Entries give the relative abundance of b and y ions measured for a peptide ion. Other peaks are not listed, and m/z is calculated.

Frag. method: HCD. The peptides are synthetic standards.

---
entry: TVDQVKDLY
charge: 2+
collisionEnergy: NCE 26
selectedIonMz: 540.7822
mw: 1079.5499
productMz: [979.51, 899.48, 880.44, 786.40, 765.41, 671.37, 637.36, 543.28, 538.29, 490.26, 450.25, 444.21, 440.72, 410.19, 393.70, 383.21, 336.19, 316.15, 295.17, 201.12, 182.08]
int: [0.02, 0.29, 1.00, 0.18, 0.10, 0.04, 0.15, 0.06, 0.19, 0.02, 0.02, 0.05, 0.03, 0.01, 0.03, 0.01, 0.01, 0.08, 0.03, 0.51, 0.37]
ion: ["y8", "b8", "y7", "b7", "y6", "b6", "y5", "b5", "y4", "y8^2", "b8^2", "b4", "y7^2", "y3", "b7^2", "y6^2", "b6^2", "b3", "y2", "b2", "y1"]

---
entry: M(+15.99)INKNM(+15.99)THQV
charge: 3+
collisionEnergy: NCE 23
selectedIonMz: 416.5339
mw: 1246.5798
productMz: [745.33, 565.76, 550.78, 494.24, 484.25, 437.22, 261.13, 246.14, 118.09]
int: [0.13, 0.09, 0.24, 1.00, 0.11, 0.10, 0.07, 0.11, 0.09]
ion: ["y6", "b9^2", "y9^2", "y8^2", "y4", "y7^2", "b2", "y2", "y1"]

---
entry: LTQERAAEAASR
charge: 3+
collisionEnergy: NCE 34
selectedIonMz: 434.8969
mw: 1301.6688
productMz: [899.46, 770.42, 699.38, 675.34, 604.30, 595.30, 544.78, 533.27, 480.75, 472.24, 416.23, 404.23, 333.19, 262.15, 215.14, 202.62, 175.12]
int: [0.01, 0.01, 0.01, 0.05, 0.04, 1.00, 0.75, 0.06, 0.16, 0.01, 0.08, 0.12, 0.05, 0.03, 0.05, 0.01, 0.06]
ion: ["b8", "b7", "b6", "y7", "y6", "y11^2", "y10^2", "y5", "y9^2", "b4", "y8^2", "y4", "y3", "y2", "b2", "y4^2", "y1"]

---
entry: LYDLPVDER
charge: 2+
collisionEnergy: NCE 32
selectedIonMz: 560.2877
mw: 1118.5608
productMz: [1006.48, 843.42, 728.39, 615.31, 602.32, 518.26, 505.27, 503.75, 419.19, 392.18, 364.70, 308.16, 304.16, 277.15, 175.12]
int: [0.12, 0.63, 0.32, 1.00, 0.01, 0.04, 0.01, 0.01, 0.04, 0.78, 0.02, 0.07, 0.60, 0.23, 0.10]
ion: ["y8", "y7", "y6", "y5", "b5", "y4", "b4", "y8^2", "y3", "b3", "y6^2", "y5^2", "y2", "b2", "y1"]

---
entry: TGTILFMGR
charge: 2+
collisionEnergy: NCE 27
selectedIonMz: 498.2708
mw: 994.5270
productMz: [894.49, 837.47, 736.42, 623.33, 510.25, 486.29, 419.24, 373.21, 368.71, 363.18, 312.17, 260.12, 232.14, 175.12, 159.08]
int: [0.06, 0.10, 0.34, 1.00, 0.67, 0.03, 0.01, 0.07, 0.01, 0.15, 0.01, 0.22, 0.05, 0.04, 0.11]
ion: ["y8", "y7", "y6", "y5", "y4", "b5", "y7^2", "b4", "y6^2", "y3", "y5^2", "b3", "y2", "y1", "b2"]